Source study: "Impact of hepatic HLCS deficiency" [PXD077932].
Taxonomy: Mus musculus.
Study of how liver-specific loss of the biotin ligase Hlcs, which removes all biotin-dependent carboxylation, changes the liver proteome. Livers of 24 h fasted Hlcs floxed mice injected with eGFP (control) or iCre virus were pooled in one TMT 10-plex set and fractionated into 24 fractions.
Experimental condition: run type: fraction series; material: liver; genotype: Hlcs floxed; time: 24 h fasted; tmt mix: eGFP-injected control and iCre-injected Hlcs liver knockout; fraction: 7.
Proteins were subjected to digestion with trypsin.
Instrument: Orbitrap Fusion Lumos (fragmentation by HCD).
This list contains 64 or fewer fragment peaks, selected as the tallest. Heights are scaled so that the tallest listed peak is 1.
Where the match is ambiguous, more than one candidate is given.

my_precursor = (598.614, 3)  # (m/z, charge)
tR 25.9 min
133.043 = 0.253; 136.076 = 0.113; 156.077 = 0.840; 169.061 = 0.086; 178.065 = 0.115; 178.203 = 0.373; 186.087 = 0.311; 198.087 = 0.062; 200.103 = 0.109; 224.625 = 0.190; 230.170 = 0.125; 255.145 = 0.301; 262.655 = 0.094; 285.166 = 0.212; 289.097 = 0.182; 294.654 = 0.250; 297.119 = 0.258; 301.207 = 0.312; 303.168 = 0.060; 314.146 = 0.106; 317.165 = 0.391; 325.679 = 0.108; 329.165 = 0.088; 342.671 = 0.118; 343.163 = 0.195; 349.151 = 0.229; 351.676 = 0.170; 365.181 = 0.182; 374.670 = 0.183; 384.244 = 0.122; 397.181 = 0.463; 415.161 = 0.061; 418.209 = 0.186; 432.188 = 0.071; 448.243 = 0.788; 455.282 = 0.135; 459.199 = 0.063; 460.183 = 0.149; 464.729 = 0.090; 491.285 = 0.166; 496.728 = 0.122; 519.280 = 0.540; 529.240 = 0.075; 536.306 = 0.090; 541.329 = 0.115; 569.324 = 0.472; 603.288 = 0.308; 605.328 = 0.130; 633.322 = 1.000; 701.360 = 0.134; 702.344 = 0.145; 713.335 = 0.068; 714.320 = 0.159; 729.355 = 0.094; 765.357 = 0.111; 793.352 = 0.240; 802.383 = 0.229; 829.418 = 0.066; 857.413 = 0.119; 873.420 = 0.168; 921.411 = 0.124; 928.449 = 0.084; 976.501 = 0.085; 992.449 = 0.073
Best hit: [TMT6plex]-AM[Oxidation]ANC[Carbamidomethyl]QAAQGQYVH [0.99]
Modified residues: a TMT 6/10/11-plex tag on the N-terminus, oxidation on M2 and carbamidomethylation on C5
Intensity explained: 63%
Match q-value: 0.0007
From protein: Fructose-bisphosphate aldolase B (Aldob, Q91Y97)
Protein's organism: Mus musculus
Termini: one end was not made by the enzyme
Explained peaks: b(4) (633.322); y(1) (156.077); b(2) (448.243); b(3) (519.280); b(4)-CH4SO (569.324); b(1) (301.207); int AN (186.087); y(5) (603.288); y(2) (255.145); immonium C(cam) (133.043); b(5) (793.352); y(7) (802.383); int GQY (349.151); y(3) (418.209); int C[Carbamidomethyl]Q (289.097); y(8) (873.420); a(3) (491.285); y(6)-NH3 (714.320); b(3)-CH4SO (455.282); a(4) (605.328); tag ion (230.170); b(6) (921.411); b(2)-CH4SO (384.244); b(6)-CH4SO (857.413); immonium Y (136.076); a(5) (765.357); int QA (200.103); int QGQ (314.146); b(5)-CH4SO (729.355); b(7)-CH4SO (928.449); y(4)-NH3 (529.240); b(7) (992.449)